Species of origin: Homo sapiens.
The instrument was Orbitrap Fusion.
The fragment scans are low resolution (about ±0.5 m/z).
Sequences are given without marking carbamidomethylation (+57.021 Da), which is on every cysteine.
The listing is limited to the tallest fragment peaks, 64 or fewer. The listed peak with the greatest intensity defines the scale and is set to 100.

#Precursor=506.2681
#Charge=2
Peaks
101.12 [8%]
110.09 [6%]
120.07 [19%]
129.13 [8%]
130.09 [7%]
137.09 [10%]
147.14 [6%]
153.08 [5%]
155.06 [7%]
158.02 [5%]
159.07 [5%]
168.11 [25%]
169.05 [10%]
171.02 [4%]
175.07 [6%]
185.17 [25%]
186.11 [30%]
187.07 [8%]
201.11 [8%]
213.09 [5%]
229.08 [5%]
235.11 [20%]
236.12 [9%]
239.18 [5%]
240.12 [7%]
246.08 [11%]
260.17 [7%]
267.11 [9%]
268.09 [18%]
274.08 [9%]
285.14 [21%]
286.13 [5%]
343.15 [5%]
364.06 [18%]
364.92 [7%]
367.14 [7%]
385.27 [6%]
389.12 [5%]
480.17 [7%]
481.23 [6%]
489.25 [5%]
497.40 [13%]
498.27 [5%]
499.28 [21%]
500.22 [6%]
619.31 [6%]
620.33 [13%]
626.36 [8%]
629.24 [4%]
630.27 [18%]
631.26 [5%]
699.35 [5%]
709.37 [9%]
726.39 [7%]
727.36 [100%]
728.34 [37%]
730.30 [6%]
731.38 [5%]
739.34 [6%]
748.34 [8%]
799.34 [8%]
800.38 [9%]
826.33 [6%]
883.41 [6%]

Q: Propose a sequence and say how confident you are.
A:
#1 QGVPMNSLR(+10) (prob. 99%)

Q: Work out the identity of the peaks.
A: a(1)+ (101.12); a(2)+ (158.02); b(2)-H2O+ or y(1)-NH3+ (168.11); y(1)+ (185.17); b(2)+ (186.11); b(3)-H2O+ (267.11); b(3)-NH3+ (268.09); b(3)+ (285.14); y(3)-H2O+ (367.14); y(3)+ (385.27); precursor-H2O++ (497.40); y(4)+ (499.28); y(4)+ isotope (500.22); y(5)+ (630.27); y(5)+ isotope (631.26); y(6)-H2O+ (709.37); y(6)+ (727.36); y(6)+ isotope (728.34); y(8)+ (883.41)